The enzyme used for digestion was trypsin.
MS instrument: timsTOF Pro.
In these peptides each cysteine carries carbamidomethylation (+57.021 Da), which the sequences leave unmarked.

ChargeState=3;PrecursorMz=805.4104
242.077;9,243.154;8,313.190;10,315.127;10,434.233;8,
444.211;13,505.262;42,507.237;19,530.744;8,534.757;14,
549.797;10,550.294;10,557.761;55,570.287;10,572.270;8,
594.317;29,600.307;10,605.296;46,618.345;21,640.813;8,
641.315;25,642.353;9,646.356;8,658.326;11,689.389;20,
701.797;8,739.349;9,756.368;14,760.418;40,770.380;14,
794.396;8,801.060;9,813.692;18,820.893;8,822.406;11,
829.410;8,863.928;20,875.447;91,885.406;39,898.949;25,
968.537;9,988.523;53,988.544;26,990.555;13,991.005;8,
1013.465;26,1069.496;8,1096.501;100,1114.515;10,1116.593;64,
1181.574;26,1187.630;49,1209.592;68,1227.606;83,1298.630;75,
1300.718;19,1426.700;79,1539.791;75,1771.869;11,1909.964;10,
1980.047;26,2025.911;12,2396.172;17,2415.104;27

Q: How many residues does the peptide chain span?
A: Residue count: 24.

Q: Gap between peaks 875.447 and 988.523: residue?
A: The gap is 113.076, which matches leucine or isoleucine (L/I), residue mass 113.084.

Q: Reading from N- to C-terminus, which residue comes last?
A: It is lysine (K).

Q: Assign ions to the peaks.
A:
505.26	y5
618.35	y6 +I
689.39	y7 +A
760.42	y8 +A
875.45	y9 +D
988.52	y10 +L
1116.59	y11 +Q
1187.63	y12 +A
594.32	y12^2+
1300.72	y13 +L
756.37	b8
885.41	b9 +E
1013.47	b10 +Q
507.24	b10^2+
1114.52	b11 +T
557.76	b11^2+
1227.61	b12 +L
1298.63	b13 +A
1426.70	b14 +Q
1539.79	b15 +L
898.95	b18^2+ +DAA
1909.96	b19 +I
991.01	b20^2+ +A
549.80	y11-H2O^2+
550.29	y11-NH3^2+
642.35	y13-NH3^2+
739.35	b8-NH3
1096.50	b11-H2O
1209.59	b12-H2O
605.30	b12-H2O^2+
640.81	b13-H2O^2+
641.32	b13-NH3^2+
313.19	internal LAQ

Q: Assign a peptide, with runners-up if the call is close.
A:
- RLGGEEGGEQTLAQLDAAIAEASK (very high)

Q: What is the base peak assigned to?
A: The peak at m/z 1096.501 is assigned to b11-H2O, which represents the first 11 residues (RLGGEEGGEQT), charge 1+ after loss of water.

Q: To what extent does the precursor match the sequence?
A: Calculated m/z: 805.4101; error: +0.4 ppm.

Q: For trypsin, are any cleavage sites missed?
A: It contains 1, located after R1.

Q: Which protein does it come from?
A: Thiol:disulfide interchange protein dsbA (CCNA_00379, A0A0H3C562), residues 181 to 204.